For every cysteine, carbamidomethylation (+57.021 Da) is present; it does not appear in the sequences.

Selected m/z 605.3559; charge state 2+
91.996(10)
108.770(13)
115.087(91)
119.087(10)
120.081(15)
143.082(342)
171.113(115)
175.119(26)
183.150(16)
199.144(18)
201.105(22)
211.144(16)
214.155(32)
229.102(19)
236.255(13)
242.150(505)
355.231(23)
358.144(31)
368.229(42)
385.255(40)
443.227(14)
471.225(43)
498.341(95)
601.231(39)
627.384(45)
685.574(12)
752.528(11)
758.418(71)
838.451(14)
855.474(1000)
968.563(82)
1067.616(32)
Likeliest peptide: [+43.0058]-VVLPMELPIR
Match probability: 85%
Mods: carbamylation on the N-terminus
Monoisotopic mass: 1208.6951 Da
Explained intensity: 91%
Observed mass: 1208.697 Da
Annotated peaks: 175.12 [y1] | 385.26 [y3] | 498.34 [y4] | 627.38 [y5] | 758.42 [y6] | 855.47 [y7] | 968.56 [y8] | 1067.62 [y9] | 143.08 [b1] | 242.15 [b2] | 355.23 [b3] | 368.23 [y3-NH3] | 838.45 [y7-NH3] | 115.09 [a1] | 214.16 [a2] | 183.15 [int LP-CO] | 201.11 [int PM-CO] | 211.14 [int LP] | 229.10 [int PM] | 358.14 [int PME] | 471.23 [int LPME]

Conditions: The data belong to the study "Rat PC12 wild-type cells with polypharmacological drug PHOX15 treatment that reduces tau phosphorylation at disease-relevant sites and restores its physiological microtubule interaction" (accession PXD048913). Organism(s): Rattus norvegicus. NGF-differentiated PC12 cells were lysed in 8 M urea, reduced, alkylated and digested with trypsin/Lys-C; phosphopeptides were enriched with TiO2. Nano-LC on a PepMap C18 column, 180 min gradient, Q Exactive, label-free quantification. Proteins were digested with trypsin. The mass spectrometer was Q Exactive.